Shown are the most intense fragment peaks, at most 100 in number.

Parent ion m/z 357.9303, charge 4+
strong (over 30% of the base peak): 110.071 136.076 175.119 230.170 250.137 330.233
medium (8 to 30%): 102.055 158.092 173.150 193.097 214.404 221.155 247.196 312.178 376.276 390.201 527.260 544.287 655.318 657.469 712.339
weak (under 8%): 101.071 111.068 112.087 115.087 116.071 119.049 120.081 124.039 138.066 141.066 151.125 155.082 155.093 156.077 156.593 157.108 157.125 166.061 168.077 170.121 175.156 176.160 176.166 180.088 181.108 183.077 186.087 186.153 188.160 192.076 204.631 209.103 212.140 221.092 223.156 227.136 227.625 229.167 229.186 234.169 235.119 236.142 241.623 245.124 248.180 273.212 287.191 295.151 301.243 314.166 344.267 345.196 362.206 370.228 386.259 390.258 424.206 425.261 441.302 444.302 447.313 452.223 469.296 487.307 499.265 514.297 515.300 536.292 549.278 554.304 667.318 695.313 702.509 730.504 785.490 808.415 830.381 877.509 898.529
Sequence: [+229.1629]-C[+57.0215]HQGYELHR
How sure: 99%
Modifications: a TMT 6/10/11-plex tag on the N-terminus and carbamidomethylation on C1
Theoretical neutral mass: 1427.6931 Da
Error: -0.7 ppm
Share of listed intensity explained: 52%
Measured neutral mass: 1427.692 Da
Order not fixed by the main ion series: none
Assignments:
* 230.170 = tag ion
* 110.071 = imm H
* 175.119 = y1
* 136.076 = imm Y
* 312.178 = y2
* 712.339 = b4
* 390.201 = b1
* 527.260 = b2
* 655.318 = b3
* 102.055 = imm E
* 158.092 = y1-NH3
* 362.206 = a1
* 101.071 = imm Q
* 695.313 = b4-NH3
* 425.261 = y3
* 554.304 = y4
* 156.593 = y2++
* 499.265 = a2
* 112.087 = imm R-NH3
* 295.151 = y2-NH3
* 157.108 = y1-H2O
* 536.292 = y4-H2O

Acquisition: The analysed material came from Homo sapiens. Recorded for this sample: material: esophageal biopsy; multiplexed: Barrett's esophagus, paired adjacent normal and non-Barrett's control biopsies. The enzyme used for digestion was trypsin. Data acquired on Q Exactive HF-X. Peaks come from MaxQuant's processed lists, in which most multiply charged fragments are given as 1+.